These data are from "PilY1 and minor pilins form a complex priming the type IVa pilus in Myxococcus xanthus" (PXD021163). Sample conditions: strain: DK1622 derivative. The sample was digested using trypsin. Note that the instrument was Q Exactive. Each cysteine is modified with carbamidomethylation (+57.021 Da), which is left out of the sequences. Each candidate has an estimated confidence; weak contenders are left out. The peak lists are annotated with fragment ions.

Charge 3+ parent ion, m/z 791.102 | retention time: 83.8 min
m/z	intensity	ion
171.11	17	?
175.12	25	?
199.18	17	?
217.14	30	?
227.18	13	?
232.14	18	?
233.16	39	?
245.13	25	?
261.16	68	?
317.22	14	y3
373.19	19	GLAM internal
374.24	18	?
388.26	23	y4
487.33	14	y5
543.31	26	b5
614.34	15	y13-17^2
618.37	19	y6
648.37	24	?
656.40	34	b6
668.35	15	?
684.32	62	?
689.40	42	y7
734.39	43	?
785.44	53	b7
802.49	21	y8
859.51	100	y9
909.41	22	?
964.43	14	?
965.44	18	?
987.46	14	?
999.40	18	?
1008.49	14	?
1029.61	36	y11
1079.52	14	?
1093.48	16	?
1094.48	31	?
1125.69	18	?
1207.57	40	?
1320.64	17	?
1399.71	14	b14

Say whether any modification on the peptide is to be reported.
No, none to report.

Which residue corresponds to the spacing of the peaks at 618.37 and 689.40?
The spacing comes out at 71.03. That corresponds to alanine (A), residue mass 71.04.

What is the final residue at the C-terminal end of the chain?
That is lysine (K).

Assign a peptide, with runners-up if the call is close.
KDSVIIEPTSGNTGIGLAMVAAVK (confidence 99%)

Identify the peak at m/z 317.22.
m/z 317.22 is identified as y3, representing the last 3 residues (AVK), charge 1+.

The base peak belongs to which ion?
What appears at m/z 859.51 is y9, namely the last 9 residues (GLAMVAAVK), charge 1+.

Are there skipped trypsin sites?
Yes; the enzyme missed 1, after K1.

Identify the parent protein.
Cysteine synthase (cysK, Q1DC00), residues 61 to 84.